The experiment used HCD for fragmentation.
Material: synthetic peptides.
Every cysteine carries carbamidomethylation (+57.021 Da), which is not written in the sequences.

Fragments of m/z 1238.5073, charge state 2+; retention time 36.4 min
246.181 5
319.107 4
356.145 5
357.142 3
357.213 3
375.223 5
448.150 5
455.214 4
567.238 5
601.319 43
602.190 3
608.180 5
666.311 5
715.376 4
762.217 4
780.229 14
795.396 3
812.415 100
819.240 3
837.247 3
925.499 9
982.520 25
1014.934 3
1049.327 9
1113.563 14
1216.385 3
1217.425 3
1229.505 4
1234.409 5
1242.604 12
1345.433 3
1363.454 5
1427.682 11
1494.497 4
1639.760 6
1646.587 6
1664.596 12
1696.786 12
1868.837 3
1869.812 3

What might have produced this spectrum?
1) TGCECGDGPDGQEMGLPNPEEVK [99%]

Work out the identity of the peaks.
246.181 y(2), 319.107 b(3), 356.145 PEE internal, 357.213 y(3)-H2O, 375.223 y(3), 448.150 b(4), 455.214 PEEV internal, 567.238 PNPEE internal, 601.319 y(5), 608.180 b(5), 666.311 PNPEEV internal, 762.217 b(7)-H2O, 780.229 b(7), 812.415 y(7), 819.240 b(8)-H2O, 837.247 b(8), 925.499 y(8), 982.520 y(9), 1014.934 y(19)++, 1049.327 b(10), 1113.563 y(10), 1229.505 precursor-H2O++, 1234.409 b(12), 1242.604 y(11), 1345.433 b(13)-H2O, 1363.454 b(13), 1427.682 y(13), 1494.497 b(14), 1639.760 y(15), 1646.587 b(16)-H2O, 1664.596 b(16), 1696.786 y(16), 1868.837 y(18)

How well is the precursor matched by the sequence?
The error is +0.5 ppm, given a calculated m/z of 1238.5067.